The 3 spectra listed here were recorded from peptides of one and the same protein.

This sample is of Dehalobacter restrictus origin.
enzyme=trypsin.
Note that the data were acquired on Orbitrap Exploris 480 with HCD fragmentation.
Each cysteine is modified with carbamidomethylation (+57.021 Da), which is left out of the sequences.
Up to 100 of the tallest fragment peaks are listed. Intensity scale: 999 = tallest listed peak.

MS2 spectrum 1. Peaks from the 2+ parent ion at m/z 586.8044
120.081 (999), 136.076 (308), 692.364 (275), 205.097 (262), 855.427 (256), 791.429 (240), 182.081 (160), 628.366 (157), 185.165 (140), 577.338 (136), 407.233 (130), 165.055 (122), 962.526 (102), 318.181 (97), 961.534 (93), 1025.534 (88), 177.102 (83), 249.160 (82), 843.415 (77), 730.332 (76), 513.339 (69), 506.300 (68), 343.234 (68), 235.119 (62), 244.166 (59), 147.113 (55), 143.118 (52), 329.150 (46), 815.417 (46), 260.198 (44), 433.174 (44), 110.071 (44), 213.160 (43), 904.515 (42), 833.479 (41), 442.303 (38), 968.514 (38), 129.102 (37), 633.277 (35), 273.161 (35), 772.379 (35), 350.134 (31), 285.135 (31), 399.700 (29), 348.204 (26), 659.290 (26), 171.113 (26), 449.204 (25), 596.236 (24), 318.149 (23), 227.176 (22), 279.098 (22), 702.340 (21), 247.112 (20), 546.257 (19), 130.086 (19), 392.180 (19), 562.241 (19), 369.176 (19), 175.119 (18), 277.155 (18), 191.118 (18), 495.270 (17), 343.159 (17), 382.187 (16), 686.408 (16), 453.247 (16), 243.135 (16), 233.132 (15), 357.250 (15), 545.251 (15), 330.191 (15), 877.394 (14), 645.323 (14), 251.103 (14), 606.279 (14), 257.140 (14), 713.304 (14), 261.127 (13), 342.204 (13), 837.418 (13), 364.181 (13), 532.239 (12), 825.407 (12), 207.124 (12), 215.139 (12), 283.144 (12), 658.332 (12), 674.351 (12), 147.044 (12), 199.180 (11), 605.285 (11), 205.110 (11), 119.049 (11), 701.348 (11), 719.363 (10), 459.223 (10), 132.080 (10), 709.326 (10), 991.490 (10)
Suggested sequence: FGLYDAVM(+15.99)LK, 99%
Fragment annotation: 120.081 imm(F) | 129.102 y1-18 | 130.086 y1-17 | 136.076 imm(Y) | 143.118 GL-28 internal | 147.113 y1 | 171.113 GL internal | 177.102 a2 | 205.097 b2 | 233.132 M(+15.99)L-28 internal | 247.112 VM(+15.99) internal | 249.160 LY-28 internal | 251.103 YD-28 internal | 260.198 y2 | 261.127 M(+15.99)L internal | 277.155 LY internal | 279.098 YD internal | 318.149 AVM(+15.99) internal | 318.181 b3 | 343.234 y3-64 | 350.134 YDA internal | 392.180 LYD internal | 407.233 y3 | 433.174 DAVM(+15.99) internal | 442.303 y4-64 | 449.204 GLYD internal | 506.300 y4 | 513.339 y5-64 | 577.338 y5 | 628.366 y6-64 | 674.351 y6-18 | 692.364 y6 | 791.429 y7-64 | 837.418 y7-18 | 855.427 y7 | 904.515 y8-64 | 961.534 y9-64 | 968.514 y8 | 1025.534 y9

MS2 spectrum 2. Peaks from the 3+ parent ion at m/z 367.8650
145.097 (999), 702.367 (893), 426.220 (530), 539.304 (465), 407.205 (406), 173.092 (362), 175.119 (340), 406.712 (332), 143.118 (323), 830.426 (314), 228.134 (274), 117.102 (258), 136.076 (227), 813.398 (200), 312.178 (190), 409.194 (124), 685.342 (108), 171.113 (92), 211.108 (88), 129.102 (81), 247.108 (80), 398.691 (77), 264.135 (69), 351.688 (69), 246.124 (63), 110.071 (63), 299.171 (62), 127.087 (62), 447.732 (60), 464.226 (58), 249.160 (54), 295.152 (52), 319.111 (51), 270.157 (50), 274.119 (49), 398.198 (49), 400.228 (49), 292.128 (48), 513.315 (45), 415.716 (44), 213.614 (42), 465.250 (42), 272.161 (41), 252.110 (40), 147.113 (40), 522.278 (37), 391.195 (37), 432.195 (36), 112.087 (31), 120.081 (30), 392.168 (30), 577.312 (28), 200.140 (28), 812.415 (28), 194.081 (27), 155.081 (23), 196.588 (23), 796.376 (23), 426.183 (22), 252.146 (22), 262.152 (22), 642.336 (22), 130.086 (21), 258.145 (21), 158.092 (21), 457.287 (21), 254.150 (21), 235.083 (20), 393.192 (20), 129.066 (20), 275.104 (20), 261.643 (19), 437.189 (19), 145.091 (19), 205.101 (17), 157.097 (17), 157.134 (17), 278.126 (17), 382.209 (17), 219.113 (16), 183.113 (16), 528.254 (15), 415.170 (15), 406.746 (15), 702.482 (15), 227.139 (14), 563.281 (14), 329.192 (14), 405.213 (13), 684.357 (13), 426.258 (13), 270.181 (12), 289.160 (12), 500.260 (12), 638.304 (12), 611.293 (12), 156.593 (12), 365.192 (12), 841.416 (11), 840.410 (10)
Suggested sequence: TAVQYINHR, 99%
Fragment annotation: 110.071 imm(H) | 112.087 imm(R-17) | 136.076 imm(Y) | 143.118 AV-28 internal | 145.097 a2 | 155.081 b2-18 | 156.593 y2^2 | 158.092 y1-17 | 171.113 AV internal | 173.092 b2 | 175.119 y1 | 200.140 VQ-28 internal | 205.101 y3-17^2 | 213.614 y3^2 | 228.134 VQ internal | 252.110 NH internal | 254.150 b3-18 | 261.643 y4-17^2 | 264.135 QY-28 internal | 270.157 y4^2 | 272.161 b3 | 292.128 QY internal | 295.152 y2-17 | 299.171 AVQ internal | 312.178 y2 | 351.688 y5^2 | 365.192 INH internal | 382.209 b4-18 | 391.195 VQY internal | 405.213 QYI internal | 407.205 y6-17^2 | 409.194 y3-17 | 415.716 y6^2 | 426.220 y3 | 465.250 y7^2 | 522.278 y4-17 | 528.254 YINH internal | 539.304 y4 | 563.281 b5 | 685.342 y5-17 | 702.367 y5 | 813.398 y6-17 | 830.426 y6

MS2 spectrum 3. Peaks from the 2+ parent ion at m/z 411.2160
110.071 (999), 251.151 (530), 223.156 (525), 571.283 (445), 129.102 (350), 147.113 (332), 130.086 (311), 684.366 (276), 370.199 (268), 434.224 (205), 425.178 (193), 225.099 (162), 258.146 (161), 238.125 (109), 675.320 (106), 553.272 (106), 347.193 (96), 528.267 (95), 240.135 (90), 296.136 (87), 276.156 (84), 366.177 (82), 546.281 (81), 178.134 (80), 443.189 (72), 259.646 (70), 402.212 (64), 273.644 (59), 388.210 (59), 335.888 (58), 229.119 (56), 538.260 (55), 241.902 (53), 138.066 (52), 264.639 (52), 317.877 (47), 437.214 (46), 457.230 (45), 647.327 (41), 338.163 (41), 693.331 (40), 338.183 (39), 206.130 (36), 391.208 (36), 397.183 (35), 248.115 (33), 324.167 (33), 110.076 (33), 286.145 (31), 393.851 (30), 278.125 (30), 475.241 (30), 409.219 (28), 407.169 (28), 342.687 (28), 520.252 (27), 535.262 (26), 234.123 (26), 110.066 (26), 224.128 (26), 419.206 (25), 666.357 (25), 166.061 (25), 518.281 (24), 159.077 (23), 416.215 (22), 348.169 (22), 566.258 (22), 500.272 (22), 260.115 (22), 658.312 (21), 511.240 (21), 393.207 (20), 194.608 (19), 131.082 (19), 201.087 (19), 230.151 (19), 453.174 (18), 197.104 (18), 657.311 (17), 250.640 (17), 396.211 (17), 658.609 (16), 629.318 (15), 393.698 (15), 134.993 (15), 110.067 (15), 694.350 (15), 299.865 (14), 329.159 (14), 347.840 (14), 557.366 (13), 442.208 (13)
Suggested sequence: HLHSAEK, 99%
Fragment annotation: 110.071 imm(H) | 129.102 y1-18 | 130.086 y1-17 | 131.082 SA-28 internal | 147.113 y1 | 159.077 SA internal | 197.104 HS-28 internal | 201.087 AE internal | 223.156 a2 | 225.099 HS internal | 229.119 b4-18^2 | 238.125 b4^2 | 251.151 b2 | 258.146 y2-18 | 264.639 b5-18^2 | 273.644 b5^2 | 276.156 y2 | 278.125 HSA-18 internal | 286.145 y5^2 | 296.136 HSA internal | 329.159 b6-18^2 | 338.163 b6^2 | 338.183 LHS internal | 342.687 y6^2 | 347.193 y3 | 370.199 b3-18 | 388.210 b3 | 402.212 precursor-18^2 | 409.219 LHSA internal | 416.215 y4-18 | 425.178 HSAE internal | 434.224 y4 | 457.230 b4-18 | 475.241 b4 | 518.281 a5 | 528.267 b5-18 | 546.281 b5 | 553.272 y5-18 | 571.283 y5 | 647.327 a6 | 657.311 b6-18 | 666.357 y6-18 | 675.320 b6 | 684.366 y6

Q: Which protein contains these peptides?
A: Probable nicotinate-nucleotide pyrophosphorylase [carboxylating] (nadC, A0A857DFC3).

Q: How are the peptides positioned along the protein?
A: FGLYDAVMLK (155-164), TAVQYINHR (224-232), HLHSAEK (285-291).

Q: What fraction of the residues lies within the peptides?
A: They cover 9% of the protein, 26 of its 292 residues.